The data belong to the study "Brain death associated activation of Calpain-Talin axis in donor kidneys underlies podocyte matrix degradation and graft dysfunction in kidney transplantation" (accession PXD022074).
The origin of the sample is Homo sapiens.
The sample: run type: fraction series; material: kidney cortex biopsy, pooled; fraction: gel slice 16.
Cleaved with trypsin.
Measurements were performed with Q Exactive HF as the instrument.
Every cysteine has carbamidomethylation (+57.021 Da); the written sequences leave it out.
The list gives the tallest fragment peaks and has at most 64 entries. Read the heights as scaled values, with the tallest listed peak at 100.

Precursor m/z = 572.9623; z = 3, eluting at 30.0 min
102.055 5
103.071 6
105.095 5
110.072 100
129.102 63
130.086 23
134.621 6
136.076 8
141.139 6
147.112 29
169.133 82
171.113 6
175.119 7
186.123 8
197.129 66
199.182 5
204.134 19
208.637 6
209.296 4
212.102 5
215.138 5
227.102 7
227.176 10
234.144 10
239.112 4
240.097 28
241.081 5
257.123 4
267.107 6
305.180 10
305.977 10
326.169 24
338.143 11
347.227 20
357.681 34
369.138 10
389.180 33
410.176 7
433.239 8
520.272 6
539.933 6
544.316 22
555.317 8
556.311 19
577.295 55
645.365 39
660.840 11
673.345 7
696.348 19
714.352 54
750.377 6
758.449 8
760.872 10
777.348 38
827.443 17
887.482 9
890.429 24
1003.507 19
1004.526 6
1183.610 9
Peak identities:
147.11 y(1)+ +K
204.13 y(2)+ +G
305.18 y(3)+ +T
433.24 y(5)+ +GA
520.27 y(6)+ +S
577.30 y(7)+ +G
714.35 y(8)+ +H
357.68 y(8)++
827.44 y(9)+ +I
1183.61 y(12)+ +ENI
660.84 y(13)++ +H
696.35 y(14)++ +A
760.87 y(15)++ +E
197.13 b(2)+ +(+26.02)-VA
326.17 b(3)+ +E
777.35 b(7)+
389.18 b(7)++
890.43 b(8)+ +I
1003.51 b(9)+ +I
129.10 y(1)-H2O+
130.09 y(1)-NH3+
186.12 y(2)-H2O+
169.13 a(2)+
199.18 internal-II-CO
227.18 internal-II
239.11 internal-HE-CO
267.11 internal-HE
338.14 internal-EAH
102.06 imm(E)
110.07 imm(H)
Top hit: (+26.02)-VAEAHENIIHGSGATGK (confidence 85%)
Modifications: an acetaldehyde adduct on the N-terminus; Precursor error: +3.5 ppm; Bonds covered: 13 of 16; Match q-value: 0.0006; Protein match: Quinone oxidoreductase (CRYZ, Q08257); Order not shown by the fragments: V1-A2, E6-N7, G13-A14